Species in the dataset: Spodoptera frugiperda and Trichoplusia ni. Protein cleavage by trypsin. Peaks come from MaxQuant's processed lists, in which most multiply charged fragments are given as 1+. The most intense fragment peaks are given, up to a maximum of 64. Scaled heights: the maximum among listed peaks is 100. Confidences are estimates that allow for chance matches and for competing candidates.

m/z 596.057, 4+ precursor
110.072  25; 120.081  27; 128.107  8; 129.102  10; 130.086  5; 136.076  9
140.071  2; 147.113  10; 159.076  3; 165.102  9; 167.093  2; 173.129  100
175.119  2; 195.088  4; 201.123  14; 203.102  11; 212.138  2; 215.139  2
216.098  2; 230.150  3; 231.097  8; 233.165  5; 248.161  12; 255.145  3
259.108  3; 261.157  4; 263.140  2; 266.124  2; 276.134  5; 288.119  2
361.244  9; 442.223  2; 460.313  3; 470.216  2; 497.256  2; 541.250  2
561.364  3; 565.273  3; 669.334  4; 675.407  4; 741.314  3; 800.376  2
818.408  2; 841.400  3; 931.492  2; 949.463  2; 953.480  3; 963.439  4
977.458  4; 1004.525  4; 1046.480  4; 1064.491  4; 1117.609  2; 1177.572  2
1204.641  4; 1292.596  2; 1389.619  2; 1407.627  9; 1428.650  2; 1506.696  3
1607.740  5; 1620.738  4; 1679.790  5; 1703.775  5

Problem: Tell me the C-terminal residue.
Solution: Lysine (K)

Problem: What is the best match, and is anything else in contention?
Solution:
* SIFQGHAAEVHSIDDVNTVLTK (very strong)

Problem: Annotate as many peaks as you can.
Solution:
- y_1, 147.11
- y_2, 248.16
- y_3, 361.24
- y_4, 460.31
- y_5, 561.36
- y_6, 675.41
- y_9, 1004.53
- y_10, 1117.61
- y_11, 1204.64
- y_18^2, 953.48
- b_2, 201.12
- b_11, 1177.57
- b_15, 1607.74
- y_1-18, 129.10
- y_1-17, 130.09
- y_2-18, 230.15
- a_2, 173.13
- int(GH-28), 167.09
- int(GH), 195.09
- int(LT), 215.14
- int(NT), 216.10
- int(IF-28), 233.17
- int(IF), 261.16
- int(GHA), 266.12
- int(FQ), 276.13
- int(FQGH), 470.22
- imm(H), 110.07
- imm(F), 120.08

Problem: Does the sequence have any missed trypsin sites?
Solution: Count: 0.